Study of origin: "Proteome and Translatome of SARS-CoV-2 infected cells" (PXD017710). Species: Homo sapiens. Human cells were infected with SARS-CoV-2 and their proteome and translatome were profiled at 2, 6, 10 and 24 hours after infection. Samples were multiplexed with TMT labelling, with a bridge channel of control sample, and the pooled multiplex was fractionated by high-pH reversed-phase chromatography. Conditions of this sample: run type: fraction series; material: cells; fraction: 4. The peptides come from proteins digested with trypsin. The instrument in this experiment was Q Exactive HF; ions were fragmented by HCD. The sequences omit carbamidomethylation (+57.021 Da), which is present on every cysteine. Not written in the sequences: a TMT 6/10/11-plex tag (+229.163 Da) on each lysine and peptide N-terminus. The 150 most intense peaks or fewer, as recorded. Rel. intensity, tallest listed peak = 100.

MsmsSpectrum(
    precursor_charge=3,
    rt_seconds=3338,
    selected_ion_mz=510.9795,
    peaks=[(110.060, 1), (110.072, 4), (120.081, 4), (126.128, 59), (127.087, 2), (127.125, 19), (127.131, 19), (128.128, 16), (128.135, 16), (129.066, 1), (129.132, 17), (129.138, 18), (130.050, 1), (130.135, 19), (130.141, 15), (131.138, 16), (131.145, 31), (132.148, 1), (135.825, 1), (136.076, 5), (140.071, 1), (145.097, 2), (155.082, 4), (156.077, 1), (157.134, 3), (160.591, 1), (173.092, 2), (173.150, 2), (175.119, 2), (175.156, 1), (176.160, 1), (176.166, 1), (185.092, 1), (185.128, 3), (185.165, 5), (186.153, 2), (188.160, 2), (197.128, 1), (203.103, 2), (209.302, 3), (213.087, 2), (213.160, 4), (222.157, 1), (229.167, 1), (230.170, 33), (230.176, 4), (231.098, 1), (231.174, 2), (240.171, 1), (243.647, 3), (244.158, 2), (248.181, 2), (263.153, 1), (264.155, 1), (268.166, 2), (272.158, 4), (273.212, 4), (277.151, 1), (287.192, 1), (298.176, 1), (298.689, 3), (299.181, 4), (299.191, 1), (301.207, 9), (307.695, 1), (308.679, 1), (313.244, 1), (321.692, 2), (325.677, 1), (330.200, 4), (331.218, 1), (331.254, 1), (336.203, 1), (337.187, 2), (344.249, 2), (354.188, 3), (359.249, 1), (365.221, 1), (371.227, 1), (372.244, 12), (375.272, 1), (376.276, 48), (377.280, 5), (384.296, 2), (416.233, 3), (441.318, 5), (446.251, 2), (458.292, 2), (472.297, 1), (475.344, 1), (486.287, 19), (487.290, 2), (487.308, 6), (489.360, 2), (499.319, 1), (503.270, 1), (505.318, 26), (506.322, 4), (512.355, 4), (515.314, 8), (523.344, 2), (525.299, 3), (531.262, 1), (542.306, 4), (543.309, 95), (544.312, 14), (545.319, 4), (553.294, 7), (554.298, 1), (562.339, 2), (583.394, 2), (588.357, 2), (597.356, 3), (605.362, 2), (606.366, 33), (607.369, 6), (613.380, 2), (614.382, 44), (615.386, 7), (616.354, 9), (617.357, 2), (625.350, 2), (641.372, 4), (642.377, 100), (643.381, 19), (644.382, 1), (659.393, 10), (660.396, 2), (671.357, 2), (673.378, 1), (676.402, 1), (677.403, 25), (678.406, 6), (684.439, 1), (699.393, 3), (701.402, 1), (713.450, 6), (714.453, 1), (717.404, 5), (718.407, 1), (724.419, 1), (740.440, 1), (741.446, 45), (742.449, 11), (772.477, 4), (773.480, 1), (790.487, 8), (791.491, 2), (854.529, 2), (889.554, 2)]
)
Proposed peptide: AANGVVLATEK, probability 99%
Modifications: only the fixed ones
Error: -1.1 ppm
Bond coverage: 10 of 10
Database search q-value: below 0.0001
Source protein: Proteasome subunit alpha type-2 (PSMA2, P25787)
Residues: 40-50
Precursor neutral mass: 1529.917 Da
Order not shown by the fragments: none
Fragment matches: reporter ion (126.128) | reporter ion (127.125) | reporter ion (127.131) | reporter ion (128.128) | reporter ion (128.135) | reporter ion (129.132) | reporter ion (129.138) | reporter ion (130.135) | reporter ion (130.141) | reporter ion (131.138) | reporter ion (131.145) | reporter ion iso1 (132.148) | int(AT-CO) (145.097) | int(AT-H2O) (155.082) | int(LA-CO) (157.134) | int(AT) (173.092) | int(LA) (185.128) | int(VL-CO) (185.165) | int(TE-CO) (203.103) | int(TE-H2O) (213.087) | int(VL) (213.160) | intact tag (230.170) | int(TE) (231.098) | intact tag iso1 (231.174) | y(2)-H2O^2+ (244.158) | a(1) (273.212) | b(1) (301.207) | y(4)-H2O^2+ (330.200) | a(2) (344.249) | y(1)-NH3 (359.249) | b(2) (372.244) | y(1) (376.276) | y(1) iso1 (377.280) | a(3) (458.292) | b(3) (486.287) | b(3) iso1 (487.290) | y(2)-H2O (487.308) | y(2) (505.318) | y(2) iso1 (506.322) | a(4) (515.314) | b(4)-H2O (525.299) | b(4) (543.309) | b(4) iso1 (544.312) | b(4) iso2 (545.319) | y(3)-H2O (588.357) | y(3) (606.366) | y(3) iso1 (607.369) | a(5) (614.382) | a(5) iso1 (615.386) | b(5)-NH3 (625.350) | b(5) (642.377) | b(5) iso1 (643.381) | b(5) iso2 (644.382) | y(4)-H2O (659.393) | y(4)-H2O iso1 (660.396) | y(4) (677.403) | y(4) iso1 (678.406) | a(6) (713.450) | a(6) iso1 (714.453) | b(6)-NH3 (724.419) | b(6) (741.446) | b(6) iso1 (742.449) | y(5)-H2O (772.477) | y(5)-H2O iso1 (773.480) | y(5) (790.487) | y(5) iso1 (791.491) | b(7) (854.529) | y(6) (889.554)